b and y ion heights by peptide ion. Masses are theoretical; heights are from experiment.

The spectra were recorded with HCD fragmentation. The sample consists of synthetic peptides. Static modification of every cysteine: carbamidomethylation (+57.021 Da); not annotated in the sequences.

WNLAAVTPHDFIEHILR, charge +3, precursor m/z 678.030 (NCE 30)
175.119  8 y1
288.203  4 y2
301.130  68 b2
401.287  3 y3
414.214  18 b3
485.251  3 b4
538.346  12 y4
590.317  42 y9^2
638.844  100 y10^2
667.389  15 y5
689.367  35 y11^2
738.902  18 y12^2
774.420  57 y13^2
780.473  8 y6
809.939  70 y14^2
866.481  47 y15^2
923.502  20 y16^2
927.541  14 y7
1042.568  18 y8
1179.627  7 y9
1276.680  40 y10
1377.727  10 y11

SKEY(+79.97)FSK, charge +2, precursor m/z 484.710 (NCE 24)
147.113  19 y1
216.134  35 b2
234.145  12 y2
345.177  6 b3
381.213  27 y3
441.194  26 y6^2
588.207  8 b4
624.243  22 y4
735.275  31 b5
753.286  100 y5
822.307  17 b6

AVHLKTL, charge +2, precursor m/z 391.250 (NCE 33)
132.102  33 y1
171.113  15 b2
233.150  23 y2
275.179  2 b5^2
306.197  100 y5^2
308.172  79 b3
325.703  3 b6^2
355.732  9 y6^2
361.245  44 y3
421.256  22 b4
474.329  18 y4
549.351  7 b5
611.388  28 y5
650.398  5 b6

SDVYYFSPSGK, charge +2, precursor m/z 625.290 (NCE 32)
147.113  2 y1
203.066  40 b2
204.134  9 y2
291.166  9 y3
302.135  62 b3
388.219  100 y4
465.198  8 b4
475.251  54 y5
622.320  55 y6
628.261  2 b5
785.383  71 y7
948.446  54 y8
1047.515  6 y9